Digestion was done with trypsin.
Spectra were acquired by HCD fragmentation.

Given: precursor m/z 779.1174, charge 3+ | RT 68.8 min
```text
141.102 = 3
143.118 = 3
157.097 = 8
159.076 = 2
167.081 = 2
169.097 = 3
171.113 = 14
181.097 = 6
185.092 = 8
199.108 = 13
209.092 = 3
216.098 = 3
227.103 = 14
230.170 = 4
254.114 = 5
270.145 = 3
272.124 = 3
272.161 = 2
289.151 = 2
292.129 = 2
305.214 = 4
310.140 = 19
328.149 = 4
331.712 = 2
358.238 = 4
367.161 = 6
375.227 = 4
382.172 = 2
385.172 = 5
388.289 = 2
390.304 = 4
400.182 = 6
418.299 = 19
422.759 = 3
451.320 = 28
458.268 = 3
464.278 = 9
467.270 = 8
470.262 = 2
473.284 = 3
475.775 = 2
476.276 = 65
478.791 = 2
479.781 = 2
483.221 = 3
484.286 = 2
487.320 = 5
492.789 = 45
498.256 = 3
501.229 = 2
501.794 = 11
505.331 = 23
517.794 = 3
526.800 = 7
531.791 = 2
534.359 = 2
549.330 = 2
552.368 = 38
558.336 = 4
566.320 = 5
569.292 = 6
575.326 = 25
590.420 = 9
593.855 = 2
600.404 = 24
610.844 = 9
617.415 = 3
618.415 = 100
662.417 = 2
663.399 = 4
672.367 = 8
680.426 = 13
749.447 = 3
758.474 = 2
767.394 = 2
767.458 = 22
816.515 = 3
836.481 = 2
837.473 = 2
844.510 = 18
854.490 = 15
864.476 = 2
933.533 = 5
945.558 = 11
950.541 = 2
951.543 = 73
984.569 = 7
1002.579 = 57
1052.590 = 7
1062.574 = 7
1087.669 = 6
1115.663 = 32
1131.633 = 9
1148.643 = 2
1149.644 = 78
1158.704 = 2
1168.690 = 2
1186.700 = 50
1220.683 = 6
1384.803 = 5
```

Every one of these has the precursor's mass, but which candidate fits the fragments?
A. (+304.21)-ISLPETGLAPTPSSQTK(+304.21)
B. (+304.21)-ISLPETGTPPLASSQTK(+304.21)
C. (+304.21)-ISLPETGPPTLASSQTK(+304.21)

Best fit: A

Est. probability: 0.99
Ion assignments: 141.10 is AP-CO internal | 143.12 is GL-CO internal | 157.10 is PS-CO internal | 159.08 is TG internal | 167.08 is PS-H2O internal | 169.10 is AP internal | 171.11 is GL internal | 181.10 is PT-H2O internal | 185.09 is PS internal | 199.11 is PT internal | 209.09 is PE-H2O internal | 216.10 is SQ internal | 227.10 is PE internal | 254.11 is PSS-H2O internal | 270.15 is APT internal | 272.12 is PSS internal | 272.16 is TGL internal | 305.21 is tag ion | 310.14 is PET-H2O internal | 328.15 is PET internal | 331.71 is y3-H2O++ | 375.23 is y4-H2O++ | 385.17 is PETG internal | 390.30 is a1+ | 400.18 is PSSQ internal | 418.30 is b1+ | 451.32 is y1+ | 467.27 is y6-H2O++ | 476.28 is y6++ | 487.32 is b2-H2O+ | 498.26 is PETGL internal | 501.23 is PSSQT internal | 505.33 is b2+ | 517.79 is y7-H2O++ | 526.80 is y7++ | 534.36 is y2-H2O+ | 552.37 is y2+ | 566.32 is y8-H2O++ | 569.29 is PETGLA internal | 575.33 is y8++ | 590.42 is a3+ | 600.40 is b3-H2O+ | 610.84 is y9++ | 618.42 is b3+ | 662.42 is y3-H2O+ | 663.40 is y3-NH3+ | 680.43 is y3+ | 749.45 is y4-H2O+ | 767.46 is y4+ | 816.52 is a5+ | 836.48 is y5-H2O+ | 844.51 is b5+ | 854.49 is y5+ | 933.53 is y6-H2O+ | 945.56 is b6+ | 951.54 is y6+ | 984.57 is b7-H2O+ | 1002.58 is b7+ | 1052.59 is y7+ | 1087.67 is a8+ | 1115.66 is b8+ | 1131.63 is y8-H2O+ | 1149.64 is y8+ | 1158.70 is a9+ | 1168.69 is b9-H2O+ | 1186.70 is b9+ | 1220.68 is y9+ | 1384.80 is b11+